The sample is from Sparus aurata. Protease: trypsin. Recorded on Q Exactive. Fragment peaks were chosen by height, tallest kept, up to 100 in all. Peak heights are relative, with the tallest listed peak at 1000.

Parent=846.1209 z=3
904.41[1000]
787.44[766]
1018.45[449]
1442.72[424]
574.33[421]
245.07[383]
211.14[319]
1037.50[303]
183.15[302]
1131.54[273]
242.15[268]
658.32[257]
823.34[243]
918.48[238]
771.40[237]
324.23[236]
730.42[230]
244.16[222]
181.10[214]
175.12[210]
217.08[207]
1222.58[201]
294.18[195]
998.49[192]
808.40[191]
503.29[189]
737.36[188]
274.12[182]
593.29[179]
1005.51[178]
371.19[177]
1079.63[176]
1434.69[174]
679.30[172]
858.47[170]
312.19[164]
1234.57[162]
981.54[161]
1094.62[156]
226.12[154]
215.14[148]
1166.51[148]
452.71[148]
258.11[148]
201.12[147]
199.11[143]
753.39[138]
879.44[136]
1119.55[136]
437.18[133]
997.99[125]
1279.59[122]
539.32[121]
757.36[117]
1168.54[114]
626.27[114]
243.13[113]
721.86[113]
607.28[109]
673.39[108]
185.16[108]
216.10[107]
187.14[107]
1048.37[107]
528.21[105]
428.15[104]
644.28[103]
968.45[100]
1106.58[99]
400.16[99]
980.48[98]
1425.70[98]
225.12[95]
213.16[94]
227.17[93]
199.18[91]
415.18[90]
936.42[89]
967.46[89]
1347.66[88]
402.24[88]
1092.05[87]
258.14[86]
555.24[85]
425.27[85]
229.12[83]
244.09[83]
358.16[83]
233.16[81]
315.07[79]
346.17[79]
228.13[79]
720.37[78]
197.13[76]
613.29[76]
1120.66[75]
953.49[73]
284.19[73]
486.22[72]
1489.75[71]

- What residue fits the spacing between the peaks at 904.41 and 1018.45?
  The step is 114.04; asparagine (N) has residue mass 114.04 and matches it.

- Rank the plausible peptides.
  #1 IQEMGVLPLLPTLLNPQSSC[Carbamidomethyl]TPK, 0.99

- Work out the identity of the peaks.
  225.12: b2-NH3, 242.15: b2, 244.16: y2, 294.18: internal LPT-H2O, 312.19: internal LPT, 324.23: internal LPL, 371.19: b3, 425.27: internal LLPT, 452.71: y8++, 539.32: internal PTLLN, 658.32: b6, 679.30: y6, 721.86: y13++, 753.39: b7-H2O, 771.40: b7, 904.41: y8, 981.54: b9, 1018.45: y9, 1094.62: b10, 1131.54: y10, 1425.70: y13-NH3, 1442.72: y13